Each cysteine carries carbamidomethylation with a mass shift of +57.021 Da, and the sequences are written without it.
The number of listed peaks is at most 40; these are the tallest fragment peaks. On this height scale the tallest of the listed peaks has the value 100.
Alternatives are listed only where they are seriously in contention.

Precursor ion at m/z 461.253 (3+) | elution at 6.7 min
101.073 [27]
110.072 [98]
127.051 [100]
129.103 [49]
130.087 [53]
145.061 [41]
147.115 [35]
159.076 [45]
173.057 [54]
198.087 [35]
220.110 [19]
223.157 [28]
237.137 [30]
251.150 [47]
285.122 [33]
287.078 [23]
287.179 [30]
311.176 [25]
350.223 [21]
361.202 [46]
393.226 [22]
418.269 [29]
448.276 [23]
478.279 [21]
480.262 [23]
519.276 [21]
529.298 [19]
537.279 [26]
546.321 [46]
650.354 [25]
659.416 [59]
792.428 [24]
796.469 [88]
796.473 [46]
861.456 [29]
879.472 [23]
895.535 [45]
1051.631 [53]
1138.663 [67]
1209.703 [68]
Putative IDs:
1. GDASGVVHLQSAIK - confident
PTMs: none
Molecular formula: C59H100N18O20
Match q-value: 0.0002
Peaks accounted for:
m/z 110.07: H immonium
m/z 129.10: y1-H2O
m/z 130.09: y1-NH3
m/z 145.06: a2
m/z 147.12: y1
m/z 159.08: internal AS
m/z 173.06: b2
m/z 223.16: internal HL-CO
m/z 237.14: internal VH
m/z 251.15: internal HL
m/z 350.22: internal VHL
m/z 393.23: internal GVVH
m/z 418.27: y4
m/z 448.28: y8^2
m/z 478.28: internal VHLQ
m/z 529.30: y5-NH3
m/z 546.32: y5
m/z 659.42: y6
m/z 796.47: y7
m/z 895.54: y8
m/z 1051.63: y10
m/z 1138.66: y11
m/z 1209.70: y12

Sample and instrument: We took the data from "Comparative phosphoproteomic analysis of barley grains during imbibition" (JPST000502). Sample details: organism: Hordeum vulgare; strain: Golden Promise; material: embryo; extract: phosphopeptide enrichment (HAMMOC, titania). Enzyme: trypsin. The mass spectrometer used for acquisition was TripleTOF 5600.